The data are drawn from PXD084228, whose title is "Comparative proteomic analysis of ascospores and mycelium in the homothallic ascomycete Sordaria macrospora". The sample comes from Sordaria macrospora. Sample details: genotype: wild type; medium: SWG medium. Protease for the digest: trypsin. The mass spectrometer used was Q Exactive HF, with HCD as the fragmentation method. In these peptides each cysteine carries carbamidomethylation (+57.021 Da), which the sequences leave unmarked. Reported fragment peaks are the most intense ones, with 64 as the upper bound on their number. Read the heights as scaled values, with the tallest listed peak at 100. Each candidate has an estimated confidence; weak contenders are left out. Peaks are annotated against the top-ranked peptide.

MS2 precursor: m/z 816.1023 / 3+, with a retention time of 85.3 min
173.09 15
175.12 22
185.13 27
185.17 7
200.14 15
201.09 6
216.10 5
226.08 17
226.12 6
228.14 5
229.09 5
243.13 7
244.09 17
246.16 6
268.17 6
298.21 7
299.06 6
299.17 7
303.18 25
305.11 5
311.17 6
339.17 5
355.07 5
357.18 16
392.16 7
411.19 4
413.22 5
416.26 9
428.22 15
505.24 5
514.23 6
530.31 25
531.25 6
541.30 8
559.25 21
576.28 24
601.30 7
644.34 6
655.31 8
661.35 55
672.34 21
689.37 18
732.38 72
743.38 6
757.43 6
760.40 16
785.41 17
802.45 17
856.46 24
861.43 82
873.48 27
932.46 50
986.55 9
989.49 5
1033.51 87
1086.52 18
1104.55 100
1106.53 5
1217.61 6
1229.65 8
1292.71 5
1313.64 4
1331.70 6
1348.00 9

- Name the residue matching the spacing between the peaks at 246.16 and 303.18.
  Taking the difference yields 57.02, in agreement with glycine (G), residue mass 57.02.

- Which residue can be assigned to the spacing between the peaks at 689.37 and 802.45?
  gap=113.08; residue=leucine or isoleucine (L/I); residue mass=113.08

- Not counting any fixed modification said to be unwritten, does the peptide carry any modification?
  No modifications to list.

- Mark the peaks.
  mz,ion
173.09,internal AT
175.12,y1
185.13,b2
200.14,internal NI-CO
201.09,internal AE
216.10,internal EN-CO
226.08,internal EN-H2O
228.14,internal NI
229.09,internal NN
243.13,internal IE
244.09,internal EN
246.16,y2
298.21,internal LLA
299.17,b3
303.18,y3
339.17,internal IEN-H2O
357.18,internal IEN
392.16,internal NNY
413.22,b4
416.26,y4
428.22,internal AIEN
505.24,internal NNYL
530.31,y5
559.25,b5-NH3
576.28,b5
661.35,y6
672.34,b6-NH3
689.37,b6
732.38,y7
785.41,b7-NH3
802.45,b7
856.46,b8-NH3
861.43,y8
873.48,b8
932.46,y9
986.55,b9
1033.51,y10
1086.52,y11-H2O
1104.55,y11
1217.61,y12
1229.65,b11
1313.64,y13-H2O
1331.70,y13

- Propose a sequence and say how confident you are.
  LANNYLLAIENIATAEAMNLGAR [99%]

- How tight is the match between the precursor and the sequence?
  Referenced to the computed m/z of 816.0968, the error is +6.7 ppm.

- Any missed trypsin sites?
  None present.

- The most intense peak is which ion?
  What appears at m/z 1104.55 is y11, namely the last 11 residues (ATAEAMNLGAR), charge 1+.

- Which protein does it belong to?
  3-hydroxyisobutyrate dehydrogenase (SMACR_04681, A0A8S8ZUH6), residues 213 to 235.